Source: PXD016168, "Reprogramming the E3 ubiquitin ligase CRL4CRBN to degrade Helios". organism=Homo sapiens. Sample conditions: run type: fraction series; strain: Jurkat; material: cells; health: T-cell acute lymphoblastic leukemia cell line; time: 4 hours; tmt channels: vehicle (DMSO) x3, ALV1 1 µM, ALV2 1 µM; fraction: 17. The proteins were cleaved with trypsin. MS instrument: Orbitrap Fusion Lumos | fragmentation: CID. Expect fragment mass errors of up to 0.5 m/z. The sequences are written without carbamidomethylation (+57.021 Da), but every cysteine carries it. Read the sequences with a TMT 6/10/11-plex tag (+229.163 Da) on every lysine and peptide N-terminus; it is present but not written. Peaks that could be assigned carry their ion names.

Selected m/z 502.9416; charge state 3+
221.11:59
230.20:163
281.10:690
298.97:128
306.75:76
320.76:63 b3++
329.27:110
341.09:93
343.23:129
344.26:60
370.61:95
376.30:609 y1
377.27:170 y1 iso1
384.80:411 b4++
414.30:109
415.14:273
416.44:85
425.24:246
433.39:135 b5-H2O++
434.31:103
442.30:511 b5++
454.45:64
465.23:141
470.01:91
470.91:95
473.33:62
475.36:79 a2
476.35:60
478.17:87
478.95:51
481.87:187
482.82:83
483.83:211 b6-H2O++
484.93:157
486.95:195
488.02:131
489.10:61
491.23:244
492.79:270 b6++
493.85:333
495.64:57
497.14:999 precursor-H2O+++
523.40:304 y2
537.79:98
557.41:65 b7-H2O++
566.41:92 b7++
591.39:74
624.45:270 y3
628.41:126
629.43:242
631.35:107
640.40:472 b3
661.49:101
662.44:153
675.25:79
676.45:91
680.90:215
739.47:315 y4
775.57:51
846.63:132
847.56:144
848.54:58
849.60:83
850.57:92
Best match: WSHQDTFK
ID confidence: 0.98
Modified residues: only the fixed ones
Chemical formula: C64[13C]8H105N15[15N]2O18
Mass error: -0.2 ppm
Share of listed intensity explained: 44%
Measured neutral mass: 1505.803 Da